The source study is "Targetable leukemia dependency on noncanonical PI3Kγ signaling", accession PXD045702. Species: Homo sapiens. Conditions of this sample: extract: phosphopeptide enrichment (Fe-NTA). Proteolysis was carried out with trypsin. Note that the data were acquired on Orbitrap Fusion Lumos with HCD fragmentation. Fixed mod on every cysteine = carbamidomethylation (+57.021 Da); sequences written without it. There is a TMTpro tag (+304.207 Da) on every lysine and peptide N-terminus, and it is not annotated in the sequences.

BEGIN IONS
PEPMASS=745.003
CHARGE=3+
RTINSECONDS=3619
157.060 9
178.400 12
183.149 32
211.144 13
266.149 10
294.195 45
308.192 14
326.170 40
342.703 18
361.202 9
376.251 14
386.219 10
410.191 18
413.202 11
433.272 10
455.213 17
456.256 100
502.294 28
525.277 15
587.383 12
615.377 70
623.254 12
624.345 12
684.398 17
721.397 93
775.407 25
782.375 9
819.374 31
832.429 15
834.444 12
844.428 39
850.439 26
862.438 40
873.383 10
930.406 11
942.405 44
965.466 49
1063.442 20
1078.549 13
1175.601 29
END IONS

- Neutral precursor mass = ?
  2231.987 Da, the result of (m/z minus 1.00728) times 3.

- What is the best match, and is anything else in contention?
  AGS(+79.97)LCSPLDEPVS(+79.97)PPSR
Conf.: 99%

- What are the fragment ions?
  456.256 -> y4; 623.254 -> y5 +S(+79.97); 819.374 -> y7 +PV; 410.191 -> y7^2+; 1063.442 -> y9 +DE; 376.251 -> b1 +A; 433.272 -> b2 +G; 873.383 -> b5 +S(+79.97)LC; 525.277 -> y5-98; 624.345 -> y6-98; 721.397 -> y7-98; 361.202 -> y7-98^2+; 850.439 -> y8-98; 930.406 -> y8-18; 965.466 -> y9-98; 1078.549 -> y10-98; 1175.601 -> y11-98; 502.294 -> b3-98; 615.377 -> b4-98; 775.407 -> b5-98; 862.438 -> b6-98; 942.405 -> b6-18; 183.149 -> PL-28 internal; 211.144 -> PL internal; 326.170 -> PLD internal; 413.202 -> SPLD internal; 455.213 -> PLDE internal

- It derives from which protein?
  Phosphoinositide 3-kinase regulatory subunit 5 (PIK3R5, Q8WYR1), residues 456 to 472.

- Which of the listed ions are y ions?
  y4, y5, y7 and y9.